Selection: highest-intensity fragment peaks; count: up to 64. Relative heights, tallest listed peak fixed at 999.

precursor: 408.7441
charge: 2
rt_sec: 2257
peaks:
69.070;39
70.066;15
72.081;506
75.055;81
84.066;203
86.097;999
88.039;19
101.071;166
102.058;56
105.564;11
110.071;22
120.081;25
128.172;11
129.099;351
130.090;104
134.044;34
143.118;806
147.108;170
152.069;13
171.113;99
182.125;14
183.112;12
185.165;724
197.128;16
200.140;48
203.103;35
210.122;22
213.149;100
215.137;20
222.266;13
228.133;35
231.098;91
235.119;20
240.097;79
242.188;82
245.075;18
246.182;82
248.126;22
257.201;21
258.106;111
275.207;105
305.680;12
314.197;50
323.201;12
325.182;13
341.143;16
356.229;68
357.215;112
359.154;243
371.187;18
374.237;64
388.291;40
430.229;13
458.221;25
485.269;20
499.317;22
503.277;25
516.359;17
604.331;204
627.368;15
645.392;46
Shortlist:
1. VITEQVK [95%]
PTMs: none | Precursor error: -2.0 ppm | Explained intensity: 57% | Cleavages seen: 4 of 6 | Taxon: Streptococcus pneumoniae | Neutral mass: 815.474 Da
Fragment annotation: imm. V 72.081, imm. L/I 86.097, imm. Q 101.071, a2 185.165, internal IT-H2O 197.128, internal QV-CO 200.140, internal TE-CO 203.103, internal IT 215.137, internal QV 228.133, internal TE 231.098, internal EQ-H2O 240.097, y2 246.182, internal EQ 258.106, internal TEQ-H2O 341.143, y3-H2O 356.229, y3-NH3 357.215, internal TEQ 359.154, y3 374.237, internal TEQV 458.221, y4-H2O 485.269, y4 503.277, y5 604.331

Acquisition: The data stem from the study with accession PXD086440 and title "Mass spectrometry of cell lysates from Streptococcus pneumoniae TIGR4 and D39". Species in the dataset: Streptococcus pneumoniae TIGR4 and Streptococcus pneumoniae D39. The protein sample was treated with trypsin for digestion. These spectra were measured on Q Exactive HF.